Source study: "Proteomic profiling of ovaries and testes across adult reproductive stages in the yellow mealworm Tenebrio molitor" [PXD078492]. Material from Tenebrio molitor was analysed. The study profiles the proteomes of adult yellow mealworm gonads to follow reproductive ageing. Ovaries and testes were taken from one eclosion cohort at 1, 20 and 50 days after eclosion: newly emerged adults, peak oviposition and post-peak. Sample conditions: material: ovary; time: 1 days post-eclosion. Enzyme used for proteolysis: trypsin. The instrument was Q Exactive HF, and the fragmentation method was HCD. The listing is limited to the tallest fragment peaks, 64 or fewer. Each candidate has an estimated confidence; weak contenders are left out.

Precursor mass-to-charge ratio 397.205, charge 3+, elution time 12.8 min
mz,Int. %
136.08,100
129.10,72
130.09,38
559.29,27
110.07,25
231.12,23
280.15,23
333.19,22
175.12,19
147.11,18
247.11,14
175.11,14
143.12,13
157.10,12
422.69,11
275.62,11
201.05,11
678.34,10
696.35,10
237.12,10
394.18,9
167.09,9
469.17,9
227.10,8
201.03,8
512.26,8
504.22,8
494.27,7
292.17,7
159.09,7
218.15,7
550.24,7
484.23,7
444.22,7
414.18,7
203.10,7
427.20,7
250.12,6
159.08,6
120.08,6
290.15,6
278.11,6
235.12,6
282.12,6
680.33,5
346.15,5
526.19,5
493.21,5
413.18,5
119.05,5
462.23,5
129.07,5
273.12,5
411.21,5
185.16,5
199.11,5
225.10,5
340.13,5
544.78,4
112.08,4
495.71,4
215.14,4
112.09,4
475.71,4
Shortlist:
- TTYKHPEWK (99%)
Elemental formula: C56H80N14O15 | Monoisotopic mass: 1188.5928 Da | Bond coverage: 7 of 8 | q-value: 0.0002 | From protein: Calponin-homology (CH) domain-containing protein (GEV33_013772, A0A8J6L2B6) | Order taken from the database: Y3-K4
Interpreted peaks: 110.07 is immonium H, 129.10 is y1-H2O, 130.09 is y1-NH3, 136.08 is immonium Y, 147.11 is y1, 159.09 is immonium W, 175.11 is a2, 199.11 is internal PE-CO, 203.10 is b2, 227.10 is internal PE, 235.12 is internal HP, 280.15 is y4^2, 292.17 is internal YK, 333.19 is y2, 413.18 is internal PEW, 444.22 is y3-H2O, 462.23 is y3, 544.78 is y8^2, 550.24 is internal HPEW, 559.29 is y4, 678.34 is y5-H2O, 696.35 is y5